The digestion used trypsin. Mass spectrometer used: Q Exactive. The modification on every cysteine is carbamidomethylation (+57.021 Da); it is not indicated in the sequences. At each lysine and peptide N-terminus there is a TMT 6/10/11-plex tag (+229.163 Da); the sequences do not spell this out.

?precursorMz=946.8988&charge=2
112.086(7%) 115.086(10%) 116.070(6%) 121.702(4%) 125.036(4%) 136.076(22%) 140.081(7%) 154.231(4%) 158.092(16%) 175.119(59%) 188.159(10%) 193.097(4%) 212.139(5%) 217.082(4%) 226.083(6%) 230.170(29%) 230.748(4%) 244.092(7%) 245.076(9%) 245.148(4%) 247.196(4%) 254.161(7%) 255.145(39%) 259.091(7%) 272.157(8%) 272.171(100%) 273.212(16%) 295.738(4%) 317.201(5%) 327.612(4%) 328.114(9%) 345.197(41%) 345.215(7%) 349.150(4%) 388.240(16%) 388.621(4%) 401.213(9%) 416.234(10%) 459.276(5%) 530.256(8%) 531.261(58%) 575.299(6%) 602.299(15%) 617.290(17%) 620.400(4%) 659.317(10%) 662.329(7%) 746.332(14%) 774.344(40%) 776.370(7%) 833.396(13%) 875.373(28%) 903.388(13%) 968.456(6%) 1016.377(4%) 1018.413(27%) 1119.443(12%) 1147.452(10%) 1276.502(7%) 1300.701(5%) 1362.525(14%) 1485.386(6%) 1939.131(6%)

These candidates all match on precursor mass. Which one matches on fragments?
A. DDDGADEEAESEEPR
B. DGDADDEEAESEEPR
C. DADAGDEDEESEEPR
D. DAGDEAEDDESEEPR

Selected: C, DADAGDEDEESEEPR.

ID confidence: 0.99
Identified fragments: [(175.119, "y1"), (272.171, "y2"), (401.213, "y3"), (530.256, "y4"), (617.290, "y5"), (746.332, "y6"), (875.373, "y7"), (1119.443, "y9"), (1362.525, "y12"), (345.197, "b1"), (416.234, "b2"), (531.261, "b3"), (602.299, "b4"), (659.317, "b5"), (774.344, "b6"), (903.388, "b7"), (1018.413, "b8"), (1147.452, "b9"), (1276.502, "b10"), (158.092, "y1-NH3"), (254.161, "y2-H2O"), (255.145, "y2-NH3"), (317.201, "a1"), (388.240, "a2"), (217.082, "int. ES"), (244.092, "int. DAG"), (245.076, "int. DE"), (259.091, "int. EE"), (112.086, "imm(R-NH3)"), (230.170, "whole tag")]